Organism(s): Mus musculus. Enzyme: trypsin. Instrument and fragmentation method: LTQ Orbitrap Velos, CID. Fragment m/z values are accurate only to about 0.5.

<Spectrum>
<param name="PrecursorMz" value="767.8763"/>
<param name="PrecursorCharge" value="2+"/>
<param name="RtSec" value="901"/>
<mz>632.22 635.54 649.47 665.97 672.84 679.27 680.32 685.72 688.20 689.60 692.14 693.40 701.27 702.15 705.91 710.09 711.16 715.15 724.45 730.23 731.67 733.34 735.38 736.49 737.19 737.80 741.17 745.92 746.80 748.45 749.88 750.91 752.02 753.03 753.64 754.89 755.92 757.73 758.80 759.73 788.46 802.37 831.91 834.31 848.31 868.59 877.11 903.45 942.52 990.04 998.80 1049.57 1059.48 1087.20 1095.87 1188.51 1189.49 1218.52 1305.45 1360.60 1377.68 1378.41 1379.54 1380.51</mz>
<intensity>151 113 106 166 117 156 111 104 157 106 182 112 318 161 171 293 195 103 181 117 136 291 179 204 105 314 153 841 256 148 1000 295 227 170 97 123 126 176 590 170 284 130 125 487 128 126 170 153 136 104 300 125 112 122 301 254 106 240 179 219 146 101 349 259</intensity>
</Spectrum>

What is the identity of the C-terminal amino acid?
Arginine, symbol R.

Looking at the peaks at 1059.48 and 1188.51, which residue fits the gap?
The peaks are 129.03 apart, matching glutamate (E) with residue mass 129.04.

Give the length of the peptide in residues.
Residue count: 11.

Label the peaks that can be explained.
701.27: y6, 802.37: y7, 903.45: y8, 1218.52: y10, 632.22: b3, 733.34: b4, 834.31: b5, 1059.48: b7, 1188.51: b8, 1360.60: b10, 758.80: p-H2O++, 702.15: y6 isotope, 1189.49: b8 isotope

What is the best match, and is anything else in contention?
(+229.16)-SSC(+125.05)TTPQEATR
Assignment confidence: 99%

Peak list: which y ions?
y6, y7, y8 and y10.